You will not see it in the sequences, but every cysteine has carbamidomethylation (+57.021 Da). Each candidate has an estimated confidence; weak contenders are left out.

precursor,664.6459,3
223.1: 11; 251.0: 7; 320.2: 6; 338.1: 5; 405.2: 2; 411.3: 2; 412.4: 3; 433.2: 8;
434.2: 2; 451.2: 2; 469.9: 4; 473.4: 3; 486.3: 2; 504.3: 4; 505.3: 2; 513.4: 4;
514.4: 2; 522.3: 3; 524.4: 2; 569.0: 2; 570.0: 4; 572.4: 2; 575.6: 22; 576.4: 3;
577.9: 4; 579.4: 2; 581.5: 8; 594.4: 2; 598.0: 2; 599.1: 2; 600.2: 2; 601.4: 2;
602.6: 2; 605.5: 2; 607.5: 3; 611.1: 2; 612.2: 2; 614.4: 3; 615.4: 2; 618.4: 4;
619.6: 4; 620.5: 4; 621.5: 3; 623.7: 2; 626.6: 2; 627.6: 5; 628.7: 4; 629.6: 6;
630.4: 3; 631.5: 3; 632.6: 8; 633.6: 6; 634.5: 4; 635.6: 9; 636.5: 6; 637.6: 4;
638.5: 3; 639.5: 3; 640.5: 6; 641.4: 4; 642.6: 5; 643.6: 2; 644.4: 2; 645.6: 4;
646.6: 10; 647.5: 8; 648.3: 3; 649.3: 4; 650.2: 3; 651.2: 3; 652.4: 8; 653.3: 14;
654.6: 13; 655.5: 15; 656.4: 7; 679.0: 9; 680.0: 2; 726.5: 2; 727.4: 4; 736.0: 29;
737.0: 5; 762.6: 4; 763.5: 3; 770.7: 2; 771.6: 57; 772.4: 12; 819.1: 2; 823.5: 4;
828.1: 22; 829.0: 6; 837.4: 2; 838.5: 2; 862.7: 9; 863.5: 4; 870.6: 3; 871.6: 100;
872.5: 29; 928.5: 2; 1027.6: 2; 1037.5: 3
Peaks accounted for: 524.4 = y4 | 653.3 = y5 | 823.5 = y7 | 635.6 = y11^2+ | 679.0 = y12^2+ | 736.0 = y13^2+ | 771.6 = y14^2+ | 828.1 = y15^2+ | 871.6 = y16^2+ | 581.5 = y16^3+ | 251.0 = b2 | 338.1 = b3 | 451.2 = b4 | 522.3 = b5 | 862.7 = y16-18^2+ | 223.1 = a2
Candidates:
1. SYSIANSDESN[+0.9840]GIELHVR, almost certain, 98%
Mods: deamidation on N11
Elemental formula: C83H130N24O33
Precursor mass error: -3.7 ppm
Intensity explained: 44%
Precursor neutral mass: 1990.916 Da
Residues whose order the peaks leave open: S1-Y2, D8-N11, G12-I13, L15-R18

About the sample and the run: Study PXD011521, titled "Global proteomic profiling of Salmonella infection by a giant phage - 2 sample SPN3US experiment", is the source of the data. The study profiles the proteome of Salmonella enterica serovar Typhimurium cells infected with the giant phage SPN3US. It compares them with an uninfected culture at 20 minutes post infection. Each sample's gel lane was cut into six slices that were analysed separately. Proteolysis was carried out with trypsin. Instrument of acquisition: LTQ Orbitrap Velos. Expect fragment mass errors of up to 0.5 m/z.